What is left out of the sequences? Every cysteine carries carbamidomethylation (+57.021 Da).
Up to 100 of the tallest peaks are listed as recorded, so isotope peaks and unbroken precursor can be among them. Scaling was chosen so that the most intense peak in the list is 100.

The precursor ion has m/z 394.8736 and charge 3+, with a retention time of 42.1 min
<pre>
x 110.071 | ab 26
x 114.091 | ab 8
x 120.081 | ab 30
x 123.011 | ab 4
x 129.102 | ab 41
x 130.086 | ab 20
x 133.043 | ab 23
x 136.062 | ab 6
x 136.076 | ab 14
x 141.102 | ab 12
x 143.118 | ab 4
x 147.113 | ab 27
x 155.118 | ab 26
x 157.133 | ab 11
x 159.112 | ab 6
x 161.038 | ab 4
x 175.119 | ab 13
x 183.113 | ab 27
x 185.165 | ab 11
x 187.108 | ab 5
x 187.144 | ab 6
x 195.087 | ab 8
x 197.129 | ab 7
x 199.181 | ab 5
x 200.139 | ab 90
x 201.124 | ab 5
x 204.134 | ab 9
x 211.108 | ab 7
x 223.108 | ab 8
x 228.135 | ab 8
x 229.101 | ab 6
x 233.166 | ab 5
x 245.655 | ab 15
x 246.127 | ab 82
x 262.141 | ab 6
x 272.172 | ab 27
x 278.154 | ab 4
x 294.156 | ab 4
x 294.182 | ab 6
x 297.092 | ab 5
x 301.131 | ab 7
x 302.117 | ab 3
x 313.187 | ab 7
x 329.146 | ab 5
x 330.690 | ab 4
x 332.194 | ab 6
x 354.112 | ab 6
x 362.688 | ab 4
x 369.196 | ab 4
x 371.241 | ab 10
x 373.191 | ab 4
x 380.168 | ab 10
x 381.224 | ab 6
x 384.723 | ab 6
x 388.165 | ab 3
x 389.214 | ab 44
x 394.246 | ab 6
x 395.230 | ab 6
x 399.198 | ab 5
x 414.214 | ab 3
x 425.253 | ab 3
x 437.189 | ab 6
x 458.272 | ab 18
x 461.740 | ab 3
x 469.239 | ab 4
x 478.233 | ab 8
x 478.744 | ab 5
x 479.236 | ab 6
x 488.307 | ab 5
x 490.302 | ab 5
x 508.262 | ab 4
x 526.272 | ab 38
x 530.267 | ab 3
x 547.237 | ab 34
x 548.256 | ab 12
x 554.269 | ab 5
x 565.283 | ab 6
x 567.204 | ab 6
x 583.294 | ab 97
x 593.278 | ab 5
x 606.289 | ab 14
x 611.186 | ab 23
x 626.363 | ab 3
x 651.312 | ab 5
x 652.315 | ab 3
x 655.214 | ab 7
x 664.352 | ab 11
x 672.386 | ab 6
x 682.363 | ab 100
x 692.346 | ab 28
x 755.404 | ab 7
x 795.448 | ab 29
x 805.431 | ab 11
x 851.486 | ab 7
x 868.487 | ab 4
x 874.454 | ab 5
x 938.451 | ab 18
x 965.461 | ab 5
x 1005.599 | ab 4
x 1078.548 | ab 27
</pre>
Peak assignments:
* 110.071 = immonium H
* 129.102 = y1-18
* 130.086 = y1-17
* 133.043 = immonium C(cam)
* 147.113 = y1
* 187.108 = y2-17
* 200.139 = a2
* 204.134 = y2
* 211.108 = b2-17
* 228.135 = b2
* 294.156 = int. VGH
* 332.194 = y4
* 373.191 = int. CLV
* 388.165 = b3
* 389.214 = y5
* 526.272 = y6
* 583.294 = y7
* 682.363 = y8
* 795.448 = y9
* 938.451 = y10-17
Proposed sequence: NICLVGHGGAGK
Estimated confidence: 99%
Alternatives: none in contention
Chemical formula: C49H83N17O15S; Calculated mass: 1181.5975 Da; Precursor error: +1.2 ppm; Explained intensity: 44%; Bond coverage: 9 of 11; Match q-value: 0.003
Probable second peptide in the scan: AQIIETAHAVK (3+, m/z 394.23): b3 313.187, y6 626.363, y7 755.404, y8 868.487

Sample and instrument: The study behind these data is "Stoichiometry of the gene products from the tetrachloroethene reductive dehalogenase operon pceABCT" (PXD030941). Sonication lysis, ultracentrifugation into soluble and membrane fractions, RapiGest, reduction/alkylation, Trypsin/LysC digestion, C18 stage tip; nanoLC C18 150 min gradient on Orbitrap Exploris 480, DDA top10 HCD. Digestion of the proteins employed trypsin. Note that the instrument was Orbitrap Exploris 480.